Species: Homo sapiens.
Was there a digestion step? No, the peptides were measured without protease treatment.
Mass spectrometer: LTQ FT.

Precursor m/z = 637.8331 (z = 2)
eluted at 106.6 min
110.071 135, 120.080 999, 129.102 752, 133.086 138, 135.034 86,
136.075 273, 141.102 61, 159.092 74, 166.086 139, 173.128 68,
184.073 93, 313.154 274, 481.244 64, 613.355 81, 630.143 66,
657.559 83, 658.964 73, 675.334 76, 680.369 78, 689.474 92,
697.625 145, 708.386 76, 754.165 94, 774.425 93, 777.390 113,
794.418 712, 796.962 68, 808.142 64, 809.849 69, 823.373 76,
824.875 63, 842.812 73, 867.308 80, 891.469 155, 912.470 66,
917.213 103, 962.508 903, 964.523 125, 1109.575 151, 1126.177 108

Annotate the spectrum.
y1 +F 166.086
y2 +F 313.154
y4 +PA 481.244
b5 680.369
b6 +N 794.418
b7 +P 891.469
b8 +A 962.508
b9 +F 1109.575
b6-NH3 777.390
imm. F 120.080
imm. Y 136.075

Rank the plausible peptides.
KLYQFNPAFF
Posterior probability: 99%

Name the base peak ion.
Ion: imm. F. m/z: 120.080. Corresponds to the immonium ion of phenylalanine.

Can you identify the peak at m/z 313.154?
The ion observed at m/z 313.154 is y2. It represents the last 2 residues (FF), charge 1+.

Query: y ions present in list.
y1, y2 and y4.